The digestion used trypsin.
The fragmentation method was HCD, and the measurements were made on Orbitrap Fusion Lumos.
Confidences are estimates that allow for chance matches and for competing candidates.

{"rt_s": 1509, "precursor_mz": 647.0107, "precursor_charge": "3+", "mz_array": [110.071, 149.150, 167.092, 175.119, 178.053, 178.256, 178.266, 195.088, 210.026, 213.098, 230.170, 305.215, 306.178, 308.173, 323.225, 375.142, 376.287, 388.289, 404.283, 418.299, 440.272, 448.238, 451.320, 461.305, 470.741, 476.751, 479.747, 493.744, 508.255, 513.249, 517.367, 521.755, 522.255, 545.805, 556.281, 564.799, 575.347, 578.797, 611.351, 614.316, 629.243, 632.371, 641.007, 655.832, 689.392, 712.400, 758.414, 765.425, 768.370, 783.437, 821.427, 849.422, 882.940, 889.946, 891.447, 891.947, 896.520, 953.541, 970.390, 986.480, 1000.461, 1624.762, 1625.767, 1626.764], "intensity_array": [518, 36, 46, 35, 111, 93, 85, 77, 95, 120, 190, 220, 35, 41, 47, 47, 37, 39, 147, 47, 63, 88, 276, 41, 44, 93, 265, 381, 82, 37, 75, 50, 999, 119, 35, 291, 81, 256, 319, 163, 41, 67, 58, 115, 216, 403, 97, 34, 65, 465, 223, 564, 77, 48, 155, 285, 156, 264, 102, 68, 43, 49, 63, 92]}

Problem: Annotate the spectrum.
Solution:
* 451.320 = y1
* 611.351 = y2
* 306.178 = y2^2
* 712.400 = y3
* 783.437 = y4
* 896.520 = y5
* 953.541 = y6
* 545.805 = y7^2
* 768.370 = y12^2
* 404.283 = b1
* 461.305 = b2
* 575.347 = b3
* 632.371 = b4
* 689.392 = b5
* 849.422 = b6
* 986.480 = b7
* 493.744 = b7^2
* 522.255 = b8^2
* 578.797 = b9^2
* 614.316 = b10^2
* 765.425 = y4-H2O
* 513.249 = b8-H2O^2
* 655.832 = b11-H2O^2
* 376.287 = a1
* 821.427 = a6
* 641.007 = parent-H2O^3
* 167.092 = int HG-CO
* 195.088 = int HG
* 308.173 = int HGL
* 110.071 = H immonium
* 305.215 = tag ion

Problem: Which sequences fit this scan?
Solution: [+304.2071]-VGNGGC[+57.0215]HGLATC[+57.0215]K[+304.2071] (0.99)

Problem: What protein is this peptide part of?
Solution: Stabilin-1 (Stab1, Q8R4Y4), residues 954 to 966.